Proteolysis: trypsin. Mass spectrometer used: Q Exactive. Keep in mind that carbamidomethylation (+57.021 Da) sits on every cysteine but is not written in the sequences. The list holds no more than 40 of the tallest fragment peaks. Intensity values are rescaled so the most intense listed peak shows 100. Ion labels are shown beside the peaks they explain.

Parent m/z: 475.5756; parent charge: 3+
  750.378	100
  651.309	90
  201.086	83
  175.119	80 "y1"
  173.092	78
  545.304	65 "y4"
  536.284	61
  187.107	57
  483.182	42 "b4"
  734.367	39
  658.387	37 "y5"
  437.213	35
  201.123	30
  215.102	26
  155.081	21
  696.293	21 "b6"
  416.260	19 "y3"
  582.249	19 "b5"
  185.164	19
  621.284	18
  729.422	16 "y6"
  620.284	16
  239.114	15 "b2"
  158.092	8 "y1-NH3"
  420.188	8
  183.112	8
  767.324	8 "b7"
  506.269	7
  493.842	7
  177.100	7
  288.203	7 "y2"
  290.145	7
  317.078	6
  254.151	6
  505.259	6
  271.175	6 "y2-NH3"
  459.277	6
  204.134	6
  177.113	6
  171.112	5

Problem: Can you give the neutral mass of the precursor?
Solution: Result 1423.705 Da; calc: (m/z − 1.00728) × 3.

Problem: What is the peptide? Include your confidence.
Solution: HTEDVNALEQIR
ID confidence: 99%
Could also be: none
Looks chimeric with: AEVDVFDR [z=2] - b2 201.086, y2 290.145, y3 437.213, y4 536.284, y5 651.309, y6 750.378